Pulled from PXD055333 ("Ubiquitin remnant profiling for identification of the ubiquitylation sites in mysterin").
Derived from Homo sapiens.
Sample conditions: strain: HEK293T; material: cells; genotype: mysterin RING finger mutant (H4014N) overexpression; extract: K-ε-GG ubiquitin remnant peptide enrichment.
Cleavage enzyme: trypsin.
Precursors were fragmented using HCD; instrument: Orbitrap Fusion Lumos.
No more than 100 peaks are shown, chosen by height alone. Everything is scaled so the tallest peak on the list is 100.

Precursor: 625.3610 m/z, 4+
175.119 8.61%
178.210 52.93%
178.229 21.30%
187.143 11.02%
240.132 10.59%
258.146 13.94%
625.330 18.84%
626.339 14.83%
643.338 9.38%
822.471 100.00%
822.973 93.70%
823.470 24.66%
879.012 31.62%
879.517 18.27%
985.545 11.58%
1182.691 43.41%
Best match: GVTIASGGVLPNIHPELLAK(gg)K(gg)R
Confidence: 35%
Not ruled out: anything else (65%)
Observed mass: 2497.415 Da
Marked peaks: 175.12 [y1], 1182.69 [y8], 822.47 [y12++], 879.01 [y13++], 258.15 [b3], 643.34 [b8], 240.13 [b3-H2O], 822.97 [y12++ 13C], 823.47 [y12++ 13C2], 879.52 [y13++ 13C]